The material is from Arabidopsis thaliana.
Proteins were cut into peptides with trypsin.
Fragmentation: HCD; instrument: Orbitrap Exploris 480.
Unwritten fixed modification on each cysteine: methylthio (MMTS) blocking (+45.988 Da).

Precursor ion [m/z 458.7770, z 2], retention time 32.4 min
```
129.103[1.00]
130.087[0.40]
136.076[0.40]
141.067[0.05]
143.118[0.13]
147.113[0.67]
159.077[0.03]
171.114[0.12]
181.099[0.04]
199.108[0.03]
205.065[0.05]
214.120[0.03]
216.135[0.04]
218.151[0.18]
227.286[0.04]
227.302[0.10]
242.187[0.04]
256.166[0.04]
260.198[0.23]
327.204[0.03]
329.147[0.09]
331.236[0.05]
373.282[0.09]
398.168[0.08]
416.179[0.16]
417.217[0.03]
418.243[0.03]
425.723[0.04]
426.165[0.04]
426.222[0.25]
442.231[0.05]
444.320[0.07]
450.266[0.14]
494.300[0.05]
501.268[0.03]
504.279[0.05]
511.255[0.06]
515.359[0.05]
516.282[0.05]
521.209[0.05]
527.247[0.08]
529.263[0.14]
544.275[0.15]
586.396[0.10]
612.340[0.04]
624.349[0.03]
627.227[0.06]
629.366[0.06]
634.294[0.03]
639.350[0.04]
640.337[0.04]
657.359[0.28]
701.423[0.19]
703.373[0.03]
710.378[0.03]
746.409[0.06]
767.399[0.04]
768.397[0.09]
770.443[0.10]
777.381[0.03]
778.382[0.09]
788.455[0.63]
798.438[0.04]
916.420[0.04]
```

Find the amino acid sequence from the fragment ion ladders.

The 2+ precursor ion, m/z 458.7770, has neutral mass 915.539 Da.

y series, read from the C-terminus, beginning at water plus a proton (19.018):
y1 147.113: +128.095 = K
y2 260.198: +113.085 = L/I
y3 373.282: +113.084 = L/I
y4 444.320: +71.038 = A
y5 515.359: +71.039 = A
y6 586.396: +71.037 = A
y7 701.423: +115.027 = D
y8 788.455: +87.032 = S
Last y ion to MH+: 128.09 = K

Reading from the N-terminal end, the b series starts at a proton (1.007):
b2 216.135: +215.128 = possibly K + S
b? 544.275: +328.140 = a gap, left open
b? 657.359: +113.084 = L/I
b? 770.443: +113.084 = L/I
From the final b ion to the full peptide (MH+, water subtracted): 128.09 = K

The matched peptide reads KSDAAALLK and has a calculated mass of 915.539 Da. The masses do not tell L from I, so that choice is not read from the ladders.

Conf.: 99%
Fragment matches: {"y1": 147.113, "y2": 260.198, "y3": 373.282, "y4": 444.320, "y5": 515.359, "y6": 586.396, "y7": 701.423, "y8": 788.455, "b2": 216.135, "b6": 544.275, "b7": 657.359, "b8": 770.443, "y1-H2O": 129.103, "y1-NH3": 130.087, "y2-H2O": 242.187, "b2-NH3": 199.108, "b6-NH3": 527.247, "b7-H2O": 639.350, "b7-NH3": 640.337, "a6": 516.282, "a7": 629.366, "p-NH3^2": 450.266, "int AAA": 214.120, "int AAL": 256.166, "int AAAL": 327.204, "int DAAA": 329.147}